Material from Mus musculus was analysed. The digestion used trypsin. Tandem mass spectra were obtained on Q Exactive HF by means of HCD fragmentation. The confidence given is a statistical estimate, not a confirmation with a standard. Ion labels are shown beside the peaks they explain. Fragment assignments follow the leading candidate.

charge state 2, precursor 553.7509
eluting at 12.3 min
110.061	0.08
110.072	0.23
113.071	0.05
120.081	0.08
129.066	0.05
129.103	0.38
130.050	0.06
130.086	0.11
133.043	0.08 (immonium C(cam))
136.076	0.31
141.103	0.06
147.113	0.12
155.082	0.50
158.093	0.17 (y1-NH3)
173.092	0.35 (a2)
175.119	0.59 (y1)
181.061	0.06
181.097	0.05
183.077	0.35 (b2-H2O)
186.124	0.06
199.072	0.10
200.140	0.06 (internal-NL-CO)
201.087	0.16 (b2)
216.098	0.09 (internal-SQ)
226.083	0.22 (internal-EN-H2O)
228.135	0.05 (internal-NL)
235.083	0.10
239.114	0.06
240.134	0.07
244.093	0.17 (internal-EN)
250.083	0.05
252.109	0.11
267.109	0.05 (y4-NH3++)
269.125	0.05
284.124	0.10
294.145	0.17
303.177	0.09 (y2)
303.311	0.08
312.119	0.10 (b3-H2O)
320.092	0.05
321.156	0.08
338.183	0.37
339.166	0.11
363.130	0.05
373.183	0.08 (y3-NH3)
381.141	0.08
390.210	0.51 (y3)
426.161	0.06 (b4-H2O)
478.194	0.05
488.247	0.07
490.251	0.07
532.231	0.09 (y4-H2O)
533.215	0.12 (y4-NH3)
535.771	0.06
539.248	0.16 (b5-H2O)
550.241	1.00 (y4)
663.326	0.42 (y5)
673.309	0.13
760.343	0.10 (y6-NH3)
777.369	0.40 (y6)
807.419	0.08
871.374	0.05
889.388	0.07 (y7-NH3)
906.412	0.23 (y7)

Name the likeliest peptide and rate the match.
EAENLC[+57.0215]SQR (confidence 99%)

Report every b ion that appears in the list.
b2.

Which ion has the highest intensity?
For m/z 550.241, the assignment is y4: the last 4 residues (CSQR), charge 1+.

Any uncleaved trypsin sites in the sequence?
Count: 0.